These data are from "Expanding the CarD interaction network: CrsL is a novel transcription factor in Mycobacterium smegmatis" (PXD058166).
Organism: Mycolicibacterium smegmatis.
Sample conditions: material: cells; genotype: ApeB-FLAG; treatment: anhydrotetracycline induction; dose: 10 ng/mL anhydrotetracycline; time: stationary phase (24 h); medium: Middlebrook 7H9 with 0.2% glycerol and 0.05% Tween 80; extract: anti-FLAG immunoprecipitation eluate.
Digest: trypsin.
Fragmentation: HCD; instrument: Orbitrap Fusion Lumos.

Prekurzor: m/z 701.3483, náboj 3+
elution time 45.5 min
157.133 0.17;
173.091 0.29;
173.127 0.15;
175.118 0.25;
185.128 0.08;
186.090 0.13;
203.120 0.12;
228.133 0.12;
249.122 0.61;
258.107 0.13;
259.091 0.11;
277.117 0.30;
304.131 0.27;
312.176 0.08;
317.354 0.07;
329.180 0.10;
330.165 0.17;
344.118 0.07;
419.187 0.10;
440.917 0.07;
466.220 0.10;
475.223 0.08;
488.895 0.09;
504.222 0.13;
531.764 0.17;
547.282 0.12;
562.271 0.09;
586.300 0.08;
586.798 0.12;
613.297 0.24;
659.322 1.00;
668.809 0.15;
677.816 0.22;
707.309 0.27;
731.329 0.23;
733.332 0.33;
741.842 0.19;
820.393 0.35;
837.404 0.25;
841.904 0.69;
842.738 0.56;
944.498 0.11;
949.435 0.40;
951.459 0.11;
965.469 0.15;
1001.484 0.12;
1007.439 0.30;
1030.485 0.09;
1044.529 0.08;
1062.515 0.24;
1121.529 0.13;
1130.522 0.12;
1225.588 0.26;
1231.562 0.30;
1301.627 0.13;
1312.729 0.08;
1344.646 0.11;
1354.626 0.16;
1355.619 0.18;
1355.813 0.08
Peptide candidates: {"TAMVQNLLTEDNLPSYHR": "99%"}
Elemental formula: C90H144N26O30S
Theoretical neutral mass: 2101.0262 Da
Precursor error: -1.5 ppm
Share of listed intensity explained: 29%
Bonds covered: 9 of 17
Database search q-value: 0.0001
Protein's organism: Mycolicibacterium smegmatis
Neutral mass: 2101.023 Da
Labelled peaks: 659.322: y5 | 841.904: y14-NH3 2+ | 1231.562: y10 | 173.091: b2 | 304.131: b3 | 175.118: y1 | 330.165: y5 2+ | 965.469: y16 2+ | 1130.522: y9 | 1344.646: y11 | 562.271: y4 | 312.176: y2
Probably mixed in: FESTRQEELSLQEYLELC[+57.0215]KEDR (4+, m/z 701.34): 277.117: b2 | 419.187: y3 | 547.282: y4 | 707.309: y5 | 820.393: y6 | 949.435: y7 | 1007.439: b8 | 1062.515: y8 | 1225.588: y9 | 1354.626: y10